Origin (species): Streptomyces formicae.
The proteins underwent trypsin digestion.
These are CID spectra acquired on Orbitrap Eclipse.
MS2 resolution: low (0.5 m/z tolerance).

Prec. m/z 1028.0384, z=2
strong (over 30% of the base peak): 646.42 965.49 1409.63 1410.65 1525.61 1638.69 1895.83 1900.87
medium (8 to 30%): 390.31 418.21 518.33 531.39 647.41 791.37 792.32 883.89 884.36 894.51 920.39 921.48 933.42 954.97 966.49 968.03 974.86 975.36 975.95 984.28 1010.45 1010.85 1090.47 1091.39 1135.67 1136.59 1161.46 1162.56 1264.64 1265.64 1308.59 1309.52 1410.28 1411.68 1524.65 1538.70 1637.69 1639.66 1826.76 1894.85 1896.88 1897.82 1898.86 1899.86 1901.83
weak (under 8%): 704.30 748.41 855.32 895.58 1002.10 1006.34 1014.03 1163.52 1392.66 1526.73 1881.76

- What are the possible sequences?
  [+304.2071]-LIDTFAGLESGESANAR
Estimated confidence: 0.99

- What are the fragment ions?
  * 518.33 = y5
* 704.30 = y7
* 791.37 = y8
* 920.39 = y9
* 1090.47 = y11
* 1161.46 = y12
* 1308.59 = y13
* 1409.63 = y14
* 1524.65 = y15
* 1637.69 = y16
* 418.21 = b1
* 531.39 = b2
* 646.42 = b3
* 894.51 = b5
* 965.49 = b6
* 1135.67 = b8
* 1264.64 = b9
* 1392.66 = y14-NH3
* 390.31 = a1
* 792.32 = y8 M+1
* 895.58 = b5 M+1
* 966.49 = b6 M+1

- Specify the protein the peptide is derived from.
  Regulatory protein, LuxR:Response regulator receiver (KY5_0642c, A0A291Q1P5), residues 133 to 149.

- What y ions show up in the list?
  y5, y7, y8, y9, y11, y12, y13, y14, y15 and y16.

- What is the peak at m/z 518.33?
  Ion y5 is the peak at m/z 518.33: the last 5 residues (SANAR), charge 1+.